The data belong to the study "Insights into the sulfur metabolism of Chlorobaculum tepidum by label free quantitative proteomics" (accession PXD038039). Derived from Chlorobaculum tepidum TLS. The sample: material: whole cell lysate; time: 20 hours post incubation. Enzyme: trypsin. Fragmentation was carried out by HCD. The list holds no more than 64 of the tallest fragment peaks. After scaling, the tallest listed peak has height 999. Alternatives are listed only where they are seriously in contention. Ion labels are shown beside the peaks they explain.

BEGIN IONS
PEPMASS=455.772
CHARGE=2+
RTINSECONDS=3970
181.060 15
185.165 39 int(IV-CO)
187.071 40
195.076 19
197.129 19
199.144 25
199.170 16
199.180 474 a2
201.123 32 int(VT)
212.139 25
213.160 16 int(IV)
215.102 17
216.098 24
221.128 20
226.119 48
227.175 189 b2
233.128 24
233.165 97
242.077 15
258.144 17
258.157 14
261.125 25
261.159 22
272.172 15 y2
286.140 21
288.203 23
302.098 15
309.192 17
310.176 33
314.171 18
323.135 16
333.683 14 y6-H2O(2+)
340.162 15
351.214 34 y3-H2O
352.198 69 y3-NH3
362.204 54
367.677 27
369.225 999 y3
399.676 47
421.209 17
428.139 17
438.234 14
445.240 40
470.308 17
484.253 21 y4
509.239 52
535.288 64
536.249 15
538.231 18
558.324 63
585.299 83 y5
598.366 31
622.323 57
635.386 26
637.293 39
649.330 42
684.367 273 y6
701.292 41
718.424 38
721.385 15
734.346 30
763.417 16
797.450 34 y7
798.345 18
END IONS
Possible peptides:
1. IIVTDPPR, confident, 99%
Protein match: Uncharacterized RNA methyltransferase CT0009 (CT0009, Q8KGF9) | Species: Chlorobaculum tepidum | Measured neutral mass: 909.529 Da | Order not shown by the fragments: P7-R8